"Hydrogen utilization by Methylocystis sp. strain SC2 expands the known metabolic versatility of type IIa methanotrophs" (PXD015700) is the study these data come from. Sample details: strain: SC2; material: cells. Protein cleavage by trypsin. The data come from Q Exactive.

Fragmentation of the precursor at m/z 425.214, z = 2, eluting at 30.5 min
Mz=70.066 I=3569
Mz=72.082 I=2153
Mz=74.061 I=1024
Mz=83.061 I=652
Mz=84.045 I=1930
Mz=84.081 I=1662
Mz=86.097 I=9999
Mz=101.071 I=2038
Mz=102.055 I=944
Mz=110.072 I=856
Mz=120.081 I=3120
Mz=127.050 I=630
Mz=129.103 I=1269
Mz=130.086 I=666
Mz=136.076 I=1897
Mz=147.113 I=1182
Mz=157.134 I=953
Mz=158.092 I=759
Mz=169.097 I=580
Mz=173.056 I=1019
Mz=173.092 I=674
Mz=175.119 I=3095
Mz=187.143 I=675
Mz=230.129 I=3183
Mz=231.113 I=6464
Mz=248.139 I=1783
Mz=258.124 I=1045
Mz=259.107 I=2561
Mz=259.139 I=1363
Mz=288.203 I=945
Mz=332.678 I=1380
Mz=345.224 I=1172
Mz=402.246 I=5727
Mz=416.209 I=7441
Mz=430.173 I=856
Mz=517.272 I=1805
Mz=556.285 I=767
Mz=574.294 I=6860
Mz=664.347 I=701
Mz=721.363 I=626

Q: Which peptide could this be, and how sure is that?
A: QFGDGGLR [0.99]

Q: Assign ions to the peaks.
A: y1 = 175.119 | y2 = 288.203 | y3 = 345.224 | y4 = 402.246 | y5 = 517.272 | y5(2+) = 259.139 | y6 = 574.294 | y7 = 721.363 | y1-17 = 158.092 | y6-18 = 556.285 | b2-18 = 258.124 | b2-17 = 259.107 | b4-18 = 430.173 | a1 = 101.071 | a2 = 248.139 | prec-18(2+) = 416.209 | internal-GD = 173.056 | Imm-Q-17 = 84.045 | Imm-L/I = 86.097 | Imm-F = 120.081

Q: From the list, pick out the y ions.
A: y1, y2, y3, y4, y5, y6 and y7.

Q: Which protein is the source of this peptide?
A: NirA family protein (F7D13_10495, A0ABX6EKJ8, Methylocystis rosea), residues 391 to 398 (not unique: other genes encoding it, 1).

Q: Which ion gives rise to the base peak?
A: What appears at m/z 86.097 is Imm-L/I, namely the immonium ion of leucine or isoleucine.

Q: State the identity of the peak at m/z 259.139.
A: Ion y5(2+) is the peak at m/z 259.139: the last 5 residues (DGGLR), charge 2+.